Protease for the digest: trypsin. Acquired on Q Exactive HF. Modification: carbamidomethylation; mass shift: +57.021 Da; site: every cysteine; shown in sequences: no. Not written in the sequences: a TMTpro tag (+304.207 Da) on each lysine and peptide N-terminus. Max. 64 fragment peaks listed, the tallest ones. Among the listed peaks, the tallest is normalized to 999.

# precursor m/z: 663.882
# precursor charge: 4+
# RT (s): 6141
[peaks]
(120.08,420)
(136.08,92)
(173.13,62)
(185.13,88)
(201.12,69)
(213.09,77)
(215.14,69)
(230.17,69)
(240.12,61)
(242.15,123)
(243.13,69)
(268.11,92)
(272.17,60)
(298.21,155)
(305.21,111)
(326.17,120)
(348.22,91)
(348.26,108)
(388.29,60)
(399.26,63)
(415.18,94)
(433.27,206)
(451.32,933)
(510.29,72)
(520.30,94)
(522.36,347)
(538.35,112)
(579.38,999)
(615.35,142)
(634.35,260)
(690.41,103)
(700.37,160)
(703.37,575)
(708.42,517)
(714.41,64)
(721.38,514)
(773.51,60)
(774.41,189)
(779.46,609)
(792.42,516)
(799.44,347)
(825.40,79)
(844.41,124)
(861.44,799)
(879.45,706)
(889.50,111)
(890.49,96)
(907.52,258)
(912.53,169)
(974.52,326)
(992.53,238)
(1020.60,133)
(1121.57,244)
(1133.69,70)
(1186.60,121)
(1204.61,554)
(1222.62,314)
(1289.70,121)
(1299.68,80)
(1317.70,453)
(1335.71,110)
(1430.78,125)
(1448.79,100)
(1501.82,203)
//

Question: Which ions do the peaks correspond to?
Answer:
451.32: y1 +K
522.36: y2 +A
579.38: y3 +G
708.42: y4 +E
779.46: y5 +A
907.52: y6 +Q
1020.60: y7 +L
1133.69: y8 +L
433.27: b1 +Q
520.30: b2 +S
634.35: b3 +N
721.38: b4 +S
792.42: b5 +A
879.45: b6 +S
992.53: b7 +L
1121.57: b8 +E
1222.62: b9 +T
1335.71: b10 +L
1448.79: b11 +L
690.41: y4-H2O
889.50: y6-H2O
890.49: y6-NH3
703.37: b4-H2O
774.41: b5-H2O
861.44: b6-H2O
974.52: b7-H2O
1204.61: b9-H2O
1317.70: b10-H2O
1430.78: b11-H2O
1501.82: b12-H2O
173.13: int. SL-CO
185.13: int. LA
201.12: int. SL
215.14: int. TL
242.15: int. LQ
243.13: int. LE
298.21: int. LLA
399.26: int. TLLA
305.21: cleaved tag

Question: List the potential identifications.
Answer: QSNSASLETLLALLQAEGAK (prob. 0.99)